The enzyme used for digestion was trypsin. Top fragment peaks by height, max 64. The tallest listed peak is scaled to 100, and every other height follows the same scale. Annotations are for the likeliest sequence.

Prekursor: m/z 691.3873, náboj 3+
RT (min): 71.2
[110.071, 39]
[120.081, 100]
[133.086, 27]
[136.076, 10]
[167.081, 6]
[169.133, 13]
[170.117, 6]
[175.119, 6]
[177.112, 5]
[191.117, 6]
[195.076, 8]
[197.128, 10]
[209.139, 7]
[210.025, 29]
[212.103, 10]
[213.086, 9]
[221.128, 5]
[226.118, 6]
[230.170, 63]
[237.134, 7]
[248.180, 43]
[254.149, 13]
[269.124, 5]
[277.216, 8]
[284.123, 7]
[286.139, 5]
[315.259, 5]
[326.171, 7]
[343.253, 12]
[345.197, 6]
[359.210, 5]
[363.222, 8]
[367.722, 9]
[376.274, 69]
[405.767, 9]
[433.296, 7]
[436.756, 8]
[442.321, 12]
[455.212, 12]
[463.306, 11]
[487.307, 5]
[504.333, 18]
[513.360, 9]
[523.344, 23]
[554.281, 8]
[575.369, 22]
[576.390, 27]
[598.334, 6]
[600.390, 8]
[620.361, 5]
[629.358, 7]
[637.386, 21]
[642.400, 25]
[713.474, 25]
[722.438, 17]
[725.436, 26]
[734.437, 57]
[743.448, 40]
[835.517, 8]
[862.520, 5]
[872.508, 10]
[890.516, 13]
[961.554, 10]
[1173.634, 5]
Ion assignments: 120.081: immonium F, 230.170: tag ion, 286.139: b3, 326.171: internal PVE, 376.274: y1, 455.212: internal PVEE, 487.307: y2-NH3, 504.333: y2, 554.281: internal PVEEV, 575.369: y3, 722.438: y4, 835.517: y5
Assignment: GDLGVEIPVEEVIFAQK(+229.16) - 90%
Mods: a TMT 6/10/11-plex tag on K17; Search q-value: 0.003; Observed mass: 2071.140 Da